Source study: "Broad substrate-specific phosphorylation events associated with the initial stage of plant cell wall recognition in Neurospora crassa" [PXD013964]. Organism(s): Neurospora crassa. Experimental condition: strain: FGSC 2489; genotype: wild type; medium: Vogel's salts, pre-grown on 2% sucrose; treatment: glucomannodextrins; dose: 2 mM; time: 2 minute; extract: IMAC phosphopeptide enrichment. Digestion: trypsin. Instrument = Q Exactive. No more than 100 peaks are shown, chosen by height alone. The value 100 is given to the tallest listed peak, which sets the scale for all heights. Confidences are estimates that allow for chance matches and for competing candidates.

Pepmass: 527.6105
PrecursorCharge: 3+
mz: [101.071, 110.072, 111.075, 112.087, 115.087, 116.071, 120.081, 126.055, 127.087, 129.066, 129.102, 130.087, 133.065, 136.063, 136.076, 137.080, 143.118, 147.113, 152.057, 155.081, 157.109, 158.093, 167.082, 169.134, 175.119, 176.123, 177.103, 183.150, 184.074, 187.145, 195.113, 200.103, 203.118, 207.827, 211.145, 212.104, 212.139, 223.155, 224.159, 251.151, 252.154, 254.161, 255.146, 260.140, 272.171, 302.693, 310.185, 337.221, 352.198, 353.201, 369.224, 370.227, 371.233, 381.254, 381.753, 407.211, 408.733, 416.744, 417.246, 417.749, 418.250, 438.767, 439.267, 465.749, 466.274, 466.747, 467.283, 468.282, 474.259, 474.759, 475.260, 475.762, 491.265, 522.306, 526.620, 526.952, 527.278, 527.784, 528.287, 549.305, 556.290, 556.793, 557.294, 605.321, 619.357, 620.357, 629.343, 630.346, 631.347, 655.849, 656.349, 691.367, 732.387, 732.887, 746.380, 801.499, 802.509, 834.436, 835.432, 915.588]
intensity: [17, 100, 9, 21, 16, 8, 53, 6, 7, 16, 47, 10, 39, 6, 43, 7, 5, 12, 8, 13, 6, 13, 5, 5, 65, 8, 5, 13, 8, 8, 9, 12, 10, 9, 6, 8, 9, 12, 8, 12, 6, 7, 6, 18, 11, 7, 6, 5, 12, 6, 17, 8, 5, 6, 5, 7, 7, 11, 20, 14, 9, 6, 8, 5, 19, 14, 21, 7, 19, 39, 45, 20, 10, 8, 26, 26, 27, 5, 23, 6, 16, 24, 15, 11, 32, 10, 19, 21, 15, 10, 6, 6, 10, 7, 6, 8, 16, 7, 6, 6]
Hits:
1. GAAATIDREFGFIGR, 99%
Formula: C70H109N21O21
Monoisotopic mass: 1579.8107 Da
Matched intensity: 21%
Backbone bonds with an ion: 7 of 14
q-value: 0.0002
Species: Neurospora crassa
Neutral mass: 1579.810 Da
Residues the ladder does not order: G1-A2, I6-D7, R8-F10, G11-G14
Ion assignments:
101.071	a2
112.087	imm R-17
120.081	imm F
129.066	b2
157.109	y1-18
158.093	y1-17
175.119	y1
176.123	y1 iso1
200.103	b3
475.260	y4-17
491.265	y8^2
549.305	y5
605.321	y10^2
655.849	y11^2
656.349	y11^2 iso1
691.367	y12^2